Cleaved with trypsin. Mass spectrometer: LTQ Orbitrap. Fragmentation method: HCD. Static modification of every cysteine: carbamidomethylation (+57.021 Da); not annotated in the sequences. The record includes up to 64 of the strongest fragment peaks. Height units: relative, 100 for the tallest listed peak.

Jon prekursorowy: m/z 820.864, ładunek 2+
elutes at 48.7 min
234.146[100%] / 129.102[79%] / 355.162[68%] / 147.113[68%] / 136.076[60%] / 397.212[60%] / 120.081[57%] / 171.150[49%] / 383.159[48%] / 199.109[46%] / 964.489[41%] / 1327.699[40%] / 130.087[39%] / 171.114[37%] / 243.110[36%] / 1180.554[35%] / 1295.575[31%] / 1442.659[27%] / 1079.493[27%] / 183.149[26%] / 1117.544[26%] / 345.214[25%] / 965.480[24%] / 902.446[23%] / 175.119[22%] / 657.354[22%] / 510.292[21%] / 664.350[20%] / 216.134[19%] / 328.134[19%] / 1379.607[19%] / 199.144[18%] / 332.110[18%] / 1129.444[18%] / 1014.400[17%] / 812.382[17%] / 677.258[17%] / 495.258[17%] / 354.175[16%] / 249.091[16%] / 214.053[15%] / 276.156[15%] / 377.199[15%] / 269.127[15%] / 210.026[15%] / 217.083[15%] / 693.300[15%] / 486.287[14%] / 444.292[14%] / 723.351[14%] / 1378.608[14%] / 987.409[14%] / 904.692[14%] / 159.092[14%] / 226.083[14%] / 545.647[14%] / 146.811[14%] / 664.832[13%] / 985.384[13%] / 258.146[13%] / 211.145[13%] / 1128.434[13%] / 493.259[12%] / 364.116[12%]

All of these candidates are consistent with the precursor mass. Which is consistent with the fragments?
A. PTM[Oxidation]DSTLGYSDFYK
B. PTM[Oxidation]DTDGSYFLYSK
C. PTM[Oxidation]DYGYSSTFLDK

(B)

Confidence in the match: secure
What each peak is:
147.113	y1
234.146	y2
397.212	y3
510.292	y4
657.354	y5
964.489	y8
1079.493	y9
1180.554	y10
1295.575	y11
199.109	b2
677.258	b6
129.102	y1-H2O
130.087	y1-NH3
216.134	y2-H2O
493.259	y4-NH3
328.134	b3-H2O
171.114	a2
217.083	internal DT
249.091	internal TM[Oxidation]
332.110	internal DTD
364.116	internal TM[Oxidation]D
120.081	immonium F
136.076	immonium Y